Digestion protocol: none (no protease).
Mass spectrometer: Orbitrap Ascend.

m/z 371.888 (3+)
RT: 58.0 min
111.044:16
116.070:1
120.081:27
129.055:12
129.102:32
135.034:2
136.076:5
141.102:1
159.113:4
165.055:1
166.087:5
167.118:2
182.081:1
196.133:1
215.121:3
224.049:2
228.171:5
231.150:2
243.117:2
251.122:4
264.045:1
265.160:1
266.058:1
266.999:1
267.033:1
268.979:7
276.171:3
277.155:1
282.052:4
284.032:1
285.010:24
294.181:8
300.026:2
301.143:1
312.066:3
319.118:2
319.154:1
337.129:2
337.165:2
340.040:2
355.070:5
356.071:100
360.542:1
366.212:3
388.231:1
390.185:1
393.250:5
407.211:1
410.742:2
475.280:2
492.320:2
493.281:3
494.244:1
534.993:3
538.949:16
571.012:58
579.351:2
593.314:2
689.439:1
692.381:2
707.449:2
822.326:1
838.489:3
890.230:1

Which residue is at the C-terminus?
It is phenylalanine (F).

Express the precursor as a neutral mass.
Using (m/z − 1.00728) × 3, the mass is 1112.642 Da.

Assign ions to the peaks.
[(166.09, "y1 +F"), (294.18, "y2 +K"), (393.25, "y3 +V"), (492.32, "y4 +V"), (579.35, "y5 +S"), (707.45, "y6 +K"), (493.28, "y8(2+) +MF"), (407.21, "b3 +KMF"), (410.74, "b7(2+)"), (276.17, "y2-18"), (277.16, "y2-17"), (689.44, "y6-18"), (243.12, "b2-17"), (390.19, "b3-17"), (366.21, "precursor-17(3+)"), (120.08, "Imm-F")]

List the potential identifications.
{"KMFKSVVKF": "high, 99%"}

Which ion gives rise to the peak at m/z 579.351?
m/z 579.351 corresponds to y5, i.e. the last 5 residues (SVVKF), charge 1+.

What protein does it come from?
BTB/POZ domain-containing protein KCTD14 (KCTD14, Q9BQ13), residues 193 to 201.

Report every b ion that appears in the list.
b3 and b7.

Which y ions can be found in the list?
y1, y2, y3, y4, y5, y6 and y8.